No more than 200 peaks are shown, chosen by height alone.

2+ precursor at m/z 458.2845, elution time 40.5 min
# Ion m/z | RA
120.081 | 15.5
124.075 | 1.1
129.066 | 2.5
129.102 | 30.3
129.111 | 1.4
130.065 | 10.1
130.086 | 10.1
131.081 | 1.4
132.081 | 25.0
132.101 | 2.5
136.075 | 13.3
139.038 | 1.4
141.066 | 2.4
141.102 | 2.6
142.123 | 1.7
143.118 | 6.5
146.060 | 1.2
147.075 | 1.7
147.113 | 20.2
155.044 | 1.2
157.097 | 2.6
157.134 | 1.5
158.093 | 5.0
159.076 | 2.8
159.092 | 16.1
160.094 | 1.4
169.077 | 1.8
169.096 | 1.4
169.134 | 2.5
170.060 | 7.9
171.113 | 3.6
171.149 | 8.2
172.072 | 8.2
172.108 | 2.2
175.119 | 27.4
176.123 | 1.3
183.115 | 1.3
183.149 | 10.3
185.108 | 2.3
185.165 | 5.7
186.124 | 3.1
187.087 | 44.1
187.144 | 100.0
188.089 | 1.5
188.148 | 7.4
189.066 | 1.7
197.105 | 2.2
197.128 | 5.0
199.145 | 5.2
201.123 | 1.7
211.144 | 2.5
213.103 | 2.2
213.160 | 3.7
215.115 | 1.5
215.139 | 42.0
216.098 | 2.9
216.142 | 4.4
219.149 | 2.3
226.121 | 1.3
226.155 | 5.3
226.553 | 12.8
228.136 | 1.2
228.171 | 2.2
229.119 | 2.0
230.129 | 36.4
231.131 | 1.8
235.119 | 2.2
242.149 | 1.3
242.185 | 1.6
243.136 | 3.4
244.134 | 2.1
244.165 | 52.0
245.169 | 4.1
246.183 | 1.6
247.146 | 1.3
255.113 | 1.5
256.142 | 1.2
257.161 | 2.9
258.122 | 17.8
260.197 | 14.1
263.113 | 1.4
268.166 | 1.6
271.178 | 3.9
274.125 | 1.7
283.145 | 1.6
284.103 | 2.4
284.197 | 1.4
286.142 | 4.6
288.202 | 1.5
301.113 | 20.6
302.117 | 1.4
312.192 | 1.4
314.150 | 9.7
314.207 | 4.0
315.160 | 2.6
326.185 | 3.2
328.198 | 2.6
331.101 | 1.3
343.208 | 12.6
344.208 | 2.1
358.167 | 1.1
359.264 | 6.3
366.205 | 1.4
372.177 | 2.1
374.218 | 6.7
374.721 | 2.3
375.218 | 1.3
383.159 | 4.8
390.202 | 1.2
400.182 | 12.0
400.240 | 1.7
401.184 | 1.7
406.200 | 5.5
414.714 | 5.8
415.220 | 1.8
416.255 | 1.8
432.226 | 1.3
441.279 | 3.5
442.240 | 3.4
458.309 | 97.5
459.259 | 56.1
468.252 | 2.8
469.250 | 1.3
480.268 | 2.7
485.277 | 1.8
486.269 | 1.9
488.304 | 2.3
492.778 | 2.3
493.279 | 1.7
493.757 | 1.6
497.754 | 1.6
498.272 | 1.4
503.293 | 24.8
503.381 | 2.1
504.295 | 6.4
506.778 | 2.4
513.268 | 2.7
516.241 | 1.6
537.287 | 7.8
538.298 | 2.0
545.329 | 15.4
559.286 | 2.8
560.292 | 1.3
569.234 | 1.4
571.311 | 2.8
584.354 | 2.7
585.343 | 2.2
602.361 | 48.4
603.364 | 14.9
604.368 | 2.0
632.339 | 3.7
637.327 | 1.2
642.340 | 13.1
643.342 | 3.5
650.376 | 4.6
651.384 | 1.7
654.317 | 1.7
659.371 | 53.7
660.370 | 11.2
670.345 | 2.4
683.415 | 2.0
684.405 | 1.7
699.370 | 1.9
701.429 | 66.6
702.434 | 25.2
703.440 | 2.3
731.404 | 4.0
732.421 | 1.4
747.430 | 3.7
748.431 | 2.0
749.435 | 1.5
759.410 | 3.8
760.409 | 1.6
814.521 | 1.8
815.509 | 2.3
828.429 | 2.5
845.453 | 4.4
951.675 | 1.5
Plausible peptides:
1) TLVVSQIR: 95%
Chemical formula: C40H74N12O12
Theoretical neutral mass: 914.5549 Da
Error: -0.5 ppm
Backbone bonds with an ion: 6 of 7
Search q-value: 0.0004
Taxon: Fervidobacterium pennivorans
Observed mass: 914.554 Da
Order not shown by the fragments: S5-Q6
Interpreted peaks: y1 (175.119), y2 (288.202), y4 (503.293), y5 (602.361), y6 (701.429), y7 (814.521), b2 (215.139), b3 (314.207), y1-NH3 (158.093), y2-NH3 (271.178), y4-NH3 (486.269), y5-H2O (584.354), y6-H2O (683.415), y6-NH3 (684.405), b2-H2O (197.128), a2 (187.144), y1 M+1 (176.123), a2 M+1 (188.148), b2 M+1 (216.142), y4 M+1 (504.295), y5 M+1 (603.364), y5 M+2 (604.368), y6 M+1 (702.434), y6 M+2 (703.440)
Probable second peptide in the scan: AWNGEVLK, charge 2, m/z 458.75; its peaks: y1 (147.113), b2 (258.122), y2 (260.197), y3 (359.264), y4 (488.304), y5 (545.329), y6 (659.371), y7 (845.453)

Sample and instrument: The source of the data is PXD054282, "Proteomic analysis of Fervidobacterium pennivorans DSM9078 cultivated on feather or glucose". Biological source: Fervidobacterium pennivorans DSM 9078. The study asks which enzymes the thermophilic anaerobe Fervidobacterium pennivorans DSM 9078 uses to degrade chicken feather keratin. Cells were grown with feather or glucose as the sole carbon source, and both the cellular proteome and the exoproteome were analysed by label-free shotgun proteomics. The sample: strain: DSM 9078; genome: CP003260. The sample was digested using trypsin. MS instrument: Orbitrap Exploris 480.